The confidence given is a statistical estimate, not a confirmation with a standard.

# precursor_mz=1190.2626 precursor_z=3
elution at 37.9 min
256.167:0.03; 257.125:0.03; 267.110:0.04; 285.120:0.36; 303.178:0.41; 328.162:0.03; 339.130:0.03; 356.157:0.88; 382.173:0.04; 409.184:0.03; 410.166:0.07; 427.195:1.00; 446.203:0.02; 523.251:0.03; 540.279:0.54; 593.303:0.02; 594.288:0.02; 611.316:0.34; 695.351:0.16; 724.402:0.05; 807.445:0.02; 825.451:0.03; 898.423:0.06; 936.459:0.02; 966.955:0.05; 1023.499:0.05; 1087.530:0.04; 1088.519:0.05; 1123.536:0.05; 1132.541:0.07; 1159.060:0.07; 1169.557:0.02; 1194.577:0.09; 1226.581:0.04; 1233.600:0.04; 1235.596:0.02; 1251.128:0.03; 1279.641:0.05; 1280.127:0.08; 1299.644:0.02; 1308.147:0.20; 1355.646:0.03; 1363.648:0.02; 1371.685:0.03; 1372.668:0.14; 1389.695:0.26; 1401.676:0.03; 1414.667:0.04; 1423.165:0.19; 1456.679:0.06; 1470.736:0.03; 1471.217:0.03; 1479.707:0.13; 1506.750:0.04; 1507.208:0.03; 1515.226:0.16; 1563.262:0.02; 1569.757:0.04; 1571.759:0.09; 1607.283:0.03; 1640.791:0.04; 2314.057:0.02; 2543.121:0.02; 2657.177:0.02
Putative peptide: [+27.9949]-AANAALALTEGGLAAAEIHGYADTRPVMANTTDAGR
Match confidence: very likely
PTMs: formylation on the N-terminus; Intensity explained: 89%; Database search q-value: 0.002; From protein: Putative Outer membrane protein, OmpA/MotB family (NITMOv2_0198, A0A0K2G6R5); Location: 368-403; Species: Nitrospira moscoviensis
Peak annotations:
int. AAL 256.167
a3 257.125
b3-H2O 267.110
b3 285.120
y3 303.178
a4 328.162
b4-NH3 339.130
b4 356.157
b5-H2O 409.184
b5-NH3 410.166
b5 427.195
b6-NH3 523.251
b6 540.279
b7-H2O 593.303
b7-NH3 594.288
b7 611.316
y13++ 695.351
b8 724.402
b9-H2O 807.445
b9 825.451
y17++ 898.423
y18++ 966.955
y19++ 1023.499
y21++ 1123.536
y11 1132.541
y22++ 1159.060
y23++ 1194.577
y24++ 1251.128
y25++ 1279.641
y26-NH3++ 1299.644
y26++ 1308.147
y27-H2O++ 1363.648
y13-H2O 1371.685
y27++ 1372.668
y13 1389.695
y28-NH3++ 1414.667
y28++ 1423.165
y29-H2O++ 1470.736
y29-NH3++ 1471.217
y29++ 1479.707
b17-NH3 1506.750
y30++ 1515.226
y31-NH3++ 1563.262
y32++ 1607.283

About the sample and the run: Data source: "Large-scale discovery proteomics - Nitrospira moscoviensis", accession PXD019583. The sample was prepared from Nitrospira moscoviensis. Experimental condition: strain: M-1; genome: NZ_CP011801.1; material: cells; medium: NOB mineral salts medium with nitrite; setting: membrane bioreactor, steady state; extract: membrane protein fraction (DDM solubilised). Digestion enzyme: trypsin. Which instrument? Q Exactive.